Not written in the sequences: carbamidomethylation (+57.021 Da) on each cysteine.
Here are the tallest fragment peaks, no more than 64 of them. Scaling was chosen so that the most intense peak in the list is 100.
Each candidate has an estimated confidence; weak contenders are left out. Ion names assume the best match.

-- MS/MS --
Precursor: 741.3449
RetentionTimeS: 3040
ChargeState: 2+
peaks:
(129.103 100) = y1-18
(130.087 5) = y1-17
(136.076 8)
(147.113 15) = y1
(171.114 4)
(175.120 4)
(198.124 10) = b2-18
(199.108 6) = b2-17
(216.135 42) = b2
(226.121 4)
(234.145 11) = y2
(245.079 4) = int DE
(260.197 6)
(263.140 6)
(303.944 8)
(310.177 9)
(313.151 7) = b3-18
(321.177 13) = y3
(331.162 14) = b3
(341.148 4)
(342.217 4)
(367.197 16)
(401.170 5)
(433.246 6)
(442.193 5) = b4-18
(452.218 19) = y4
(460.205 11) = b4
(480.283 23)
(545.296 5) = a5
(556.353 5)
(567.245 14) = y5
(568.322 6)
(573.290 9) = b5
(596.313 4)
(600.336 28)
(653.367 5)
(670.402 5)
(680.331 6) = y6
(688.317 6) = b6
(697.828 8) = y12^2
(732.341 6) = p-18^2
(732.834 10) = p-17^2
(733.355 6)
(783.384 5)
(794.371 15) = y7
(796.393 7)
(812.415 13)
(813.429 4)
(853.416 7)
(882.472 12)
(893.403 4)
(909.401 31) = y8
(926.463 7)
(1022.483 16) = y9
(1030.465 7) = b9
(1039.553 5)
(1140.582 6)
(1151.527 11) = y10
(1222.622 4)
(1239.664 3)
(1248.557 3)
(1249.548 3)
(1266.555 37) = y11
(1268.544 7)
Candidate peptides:
- SKDEIDNLDMSSK, probability 0.99
PTMs: none; Formula: C59H100N16O26S; Error: +2.5 ppm; Share of listed intensity explained: 64%; Backbone bonds with an ion: 12 of 12; Measured neutral mass: 1480.675 Da

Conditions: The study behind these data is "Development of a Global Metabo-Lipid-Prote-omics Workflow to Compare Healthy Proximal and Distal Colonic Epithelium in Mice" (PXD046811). This one is from Mus musculus. Experimental condition: genotype: wild type; health: healthy. Proteins were digested with trypsin. Fragmentation by HCD; spectra measured on Q Exactive HF-X.